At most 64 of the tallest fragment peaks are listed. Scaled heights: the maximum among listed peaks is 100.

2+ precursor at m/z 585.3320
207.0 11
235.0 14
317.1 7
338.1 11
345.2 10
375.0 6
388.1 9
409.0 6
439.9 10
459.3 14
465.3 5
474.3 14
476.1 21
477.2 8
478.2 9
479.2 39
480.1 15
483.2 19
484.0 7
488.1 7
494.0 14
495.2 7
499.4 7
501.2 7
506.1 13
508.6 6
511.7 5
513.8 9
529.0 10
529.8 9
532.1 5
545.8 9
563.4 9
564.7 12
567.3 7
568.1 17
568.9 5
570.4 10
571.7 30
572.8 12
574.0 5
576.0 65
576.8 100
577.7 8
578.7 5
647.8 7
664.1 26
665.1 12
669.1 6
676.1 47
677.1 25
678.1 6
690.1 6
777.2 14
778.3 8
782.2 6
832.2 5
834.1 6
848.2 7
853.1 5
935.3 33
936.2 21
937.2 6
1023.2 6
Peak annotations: 207.0 (a2); 235.0 (b2); 317.1 (y3); 375.0 (b4-H2O); 388.1 (y4); 488.1 (b5-H2O); 501.2 (y5); 506.1 (b5); 576.0 (prec-H2O^2); 664.1 (y6); 665.1 (y6 iso1); 669.1 (b6); 777.2 (y7); 778.3 (y7 iso1); 782.2 (b7); 848.2 (y8); 853.1 (b8); 935.3 (y9); 936.2 (y9 iso1); 1023.2 (b10)
ID: YASALYLAAVK (confident)
Modified residues: none | Formula: C56H88N12O15 | Monoisotopic mass: 1168.6492 Da | Mass error: +0.2 ppm | Bonds covered: 8 of 10 | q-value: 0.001 | Order not shown by the fragments: Y1-A2, A9-V10

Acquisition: Proteins were digested with trypsin. Fragmentation | CID. Fragment masses are of low resolution, good to about 0.5 m/z.